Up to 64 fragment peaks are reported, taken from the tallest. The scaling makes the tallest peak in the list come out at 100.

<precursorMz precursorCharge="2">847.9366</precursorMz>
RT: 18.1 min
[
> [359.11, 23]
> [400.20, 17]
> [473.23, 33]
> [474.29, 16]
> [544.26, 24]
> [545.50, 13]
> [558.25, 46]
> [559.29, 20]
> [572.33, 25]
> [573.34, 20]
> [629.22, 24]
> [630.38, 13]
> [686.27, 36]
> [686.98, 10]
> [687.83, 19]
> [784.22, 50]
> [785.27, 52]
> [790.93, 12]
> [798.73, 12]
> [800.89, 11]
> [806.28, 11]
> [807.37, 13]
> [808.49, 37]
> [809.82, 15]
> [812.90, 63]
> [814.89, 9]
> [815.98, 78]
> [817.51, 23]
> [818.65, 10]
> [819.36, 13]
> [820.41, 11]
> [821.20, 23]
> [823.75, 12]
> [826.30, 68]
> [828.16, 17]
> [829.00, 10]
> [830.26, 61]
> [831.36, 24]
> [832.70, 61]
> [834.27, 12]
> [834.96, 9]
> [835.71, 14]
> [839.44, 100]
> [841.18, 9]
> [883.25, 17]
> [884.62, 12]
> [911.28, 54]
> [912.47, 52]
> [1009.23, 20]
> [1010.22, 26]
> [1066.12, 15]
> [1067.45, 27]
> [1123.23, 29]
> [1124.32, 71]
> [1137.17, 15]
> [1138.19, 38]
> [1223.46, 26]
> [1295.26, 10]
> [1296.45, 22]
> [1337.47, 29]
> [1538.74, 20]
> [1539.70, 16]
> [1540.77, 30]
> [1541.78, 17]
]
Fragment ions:
359.11 → b(1)
400.20 → y(4)
473.23 → b(2)
544.26 → a(3)
558.25 → y(6)
559.29 → y(6) isotope
572.33 → b(3)
629.22 → b(4)
686.27 → b(5)
784.22 → y(8)
911.28 → b(8)
1009.23 → y(11)
1123.23 → y(13)
Assignment: (+229.16)-ENVGGPGAPEGTPAGR - 0.99
Modifications: a TMT 6/10/11-plex tag on the N-terminus
Formula: C68[13C]4H116N21[15N]O25
Calculated mass: 1693.8587 Da
Precursor error: -0.0 ppm
Matched intensity: 23%
Bonds covered: 8 of 15
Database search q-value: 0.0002
From protein: BRD4-interacting chromatin-remodeling complex-associated protein (BICRA, Q9NZM4)
Species: Homo sapiens
Measured neutral mass: 1693.859 Da
Order taken from the database: P6-A8, P9-E10, G11-T12, P13-R16

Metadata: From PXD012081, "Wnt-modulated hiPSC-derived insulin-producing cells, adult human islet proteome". The sample was taken from Homo sapiens. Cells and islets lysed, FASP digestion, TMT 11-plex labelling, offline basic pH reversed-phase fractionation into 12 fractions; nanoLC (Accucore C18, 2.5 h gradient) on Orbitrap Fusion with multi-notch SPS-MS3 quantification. Sample details: run type: fraction series; material: hiPSC-derived pancreatic endocrine cells and adult pancreatic islets (mixed in TMT pool); extract: basic pH reversed-phase peptide fraction. The proteins were cleaved with trypsin. Acquisition details: instrument Orbitrap Fusion, fragmentation CID. MS2 resolution: low (0.5 m/z tolerance).